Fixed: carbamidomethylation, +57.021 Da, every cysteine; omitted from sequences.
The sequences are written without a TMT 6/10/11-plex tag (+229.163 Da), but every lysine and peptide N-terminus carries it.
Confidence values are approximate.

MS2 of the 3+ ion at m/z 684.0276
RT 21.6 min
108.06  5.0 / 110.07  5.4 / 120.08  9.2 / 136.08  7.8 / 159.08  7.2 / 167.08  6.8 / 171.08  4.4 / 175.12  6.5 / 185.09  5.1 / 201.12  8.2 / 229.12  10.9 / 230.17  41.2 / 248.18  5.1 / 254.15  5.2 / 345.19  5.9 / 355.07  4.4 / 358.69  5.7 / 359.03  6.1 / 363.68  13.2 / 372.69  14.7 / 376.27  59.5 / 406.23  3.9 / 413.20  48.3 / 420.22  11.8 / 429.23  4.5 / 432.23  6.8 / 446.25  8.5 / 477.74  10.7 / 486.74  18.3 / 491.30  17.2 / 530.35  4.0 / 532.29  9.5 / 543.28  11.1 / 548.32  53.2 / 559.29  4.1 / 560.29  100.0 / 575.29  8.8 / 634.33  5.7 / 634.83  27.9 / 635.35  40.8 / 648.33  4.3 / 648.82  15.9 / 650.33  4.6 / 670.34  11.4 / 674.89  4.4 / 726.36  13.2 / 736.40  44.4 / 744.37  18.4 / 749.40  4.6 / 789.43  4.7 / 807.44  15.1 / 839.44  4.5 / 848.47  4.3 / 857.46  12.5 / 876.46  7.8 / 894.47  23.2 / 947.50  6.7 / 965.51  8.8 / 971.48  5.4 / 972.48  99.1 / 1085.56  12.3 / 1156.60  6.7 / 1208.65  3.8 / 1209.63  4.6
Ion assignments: 376.27 [y1 +K], 491.30 [y2 +D], 548.32 [y3 +G], 635.35 [y4 +S], 736.40 [y5 +T], 807.44 [y6 +A], 894.47 [y7 +S], 965.51 [y8 +A], 345.19 [b1 +D], 432.23 [b2 +S], 560.29 [b3 +Q], 744.37 [b5 +PS], 857.46 [b6 +L], 972.48 [b7 +D], 1085.56 [b8 +L], 1156.60 [b9 +A], 789.43 [y6-H2O], 876.46 [y7-H2O], 947.50 [y8-H2O], 726.36 [b5-H2O], 839.44 [b6-H2O], 532.29 [a3], 159.08 [AS internal], 167.08 [PS-H2O internal], 185.09 [PS internal], 201.12 [SL internal], 229.12 [LD internal], 413.20 [PSLD internal], 429.23 [SLDL internal], 230.17 [cleaved tag]
Candidate: DSQPSLDLASATSGDK
Est. probability: 0.99
Other candidates: none
Elemental formula: C80[13C]8H146N20[15N]2O33
Explained intensity: 72%
Bonds covered: 14 of 15
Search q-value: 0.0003
Species: Gallus gallus
Observed mass: 2049.061 Da

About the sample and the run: Material from Gallus gallus was analysed. Sample details: strain: specific-pathogen-free chicken; material: bursa of Fabricius; fraction: 5. The protease here was trypsin. The peptide ions were fragmented by HCD; the mass spectrometer was Q Exactive Plus.